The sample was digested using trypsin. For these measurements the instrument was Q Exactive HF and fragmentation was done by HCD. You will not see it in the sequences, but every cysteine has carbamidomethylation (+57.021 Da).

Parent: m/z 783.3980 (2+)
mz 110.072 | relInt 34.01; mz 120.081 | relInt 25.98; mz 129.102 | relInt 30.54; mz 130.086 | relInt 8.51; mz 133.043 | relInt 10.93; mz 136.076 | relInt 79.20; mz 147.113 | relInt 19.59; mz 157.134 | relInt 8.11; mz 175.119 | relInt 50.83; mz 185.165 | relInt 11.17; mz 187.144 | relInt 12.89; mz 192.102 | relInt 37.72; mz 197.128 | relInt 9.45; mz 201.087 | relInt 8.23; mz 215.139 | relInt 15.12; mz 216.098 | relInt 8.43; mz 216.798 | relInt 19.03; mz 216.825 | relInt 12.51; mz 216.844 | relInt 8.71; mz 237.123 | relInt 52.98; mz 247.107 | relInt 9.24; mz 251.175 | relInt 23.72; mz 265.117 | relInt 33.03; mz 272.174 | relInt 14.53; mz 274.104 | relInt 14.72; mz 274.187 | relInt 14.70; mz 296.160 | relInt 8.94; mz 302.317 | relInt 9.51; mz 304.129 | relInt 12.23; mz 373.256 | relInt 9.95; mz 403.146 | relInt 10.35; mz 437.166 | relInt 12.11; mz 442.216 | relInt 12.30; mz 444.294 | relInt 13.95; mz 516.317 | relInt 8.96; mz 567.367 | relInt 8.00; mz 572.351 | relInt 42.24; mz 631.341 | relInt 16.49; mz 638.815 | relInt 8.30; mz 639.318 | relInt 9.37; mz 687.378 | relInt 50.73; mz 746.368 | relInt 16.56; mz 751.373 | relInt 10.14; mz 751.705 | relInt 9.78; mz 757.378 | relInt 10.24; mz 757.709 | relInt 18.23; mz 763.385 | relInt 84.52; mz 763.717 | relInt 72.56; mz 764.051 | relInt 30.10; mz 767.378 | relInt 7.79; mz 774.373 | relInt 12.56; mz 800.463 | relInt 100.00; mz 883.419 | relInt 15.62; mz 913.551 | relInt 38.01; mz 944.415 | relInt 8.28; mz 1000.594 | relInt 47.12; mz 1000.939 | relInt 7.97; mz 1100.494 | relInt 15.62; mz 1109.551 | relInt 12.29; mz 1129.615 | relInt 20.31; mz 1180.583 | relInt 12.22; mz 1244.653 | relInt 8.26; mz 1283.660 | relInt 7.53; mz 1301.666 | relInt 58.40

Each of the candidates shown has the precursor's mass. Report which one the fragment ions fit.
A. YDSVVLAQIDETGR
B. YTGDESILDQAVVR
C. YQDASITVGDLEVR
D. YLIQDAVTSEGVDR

Answer: B, YTGDESILDQAVVR. Ion types: b and y; matched: 1 for A, 13 for B, 4 for C and 1 for D.

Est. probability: 0.90
Annotated peaks: {"800.463": "y7", "136.076": "immonium Y", "1301.666": "y12", "237.123": "a2", "175.119": "y1", "687.378": "y6", "572.351": "y5", "913.551": "y8", "265.117": "b2", "1129.615": "y10", "274.104": "internal TGD", "274.187": "y2", "444.294": "y4", "304.129": "b3-18", "437.166": "b4", "403.146": "internal TGDE", "373.256": "y3", "247.107": "b2-18", "1244.653": "y11", "1283.660": "y12-18"}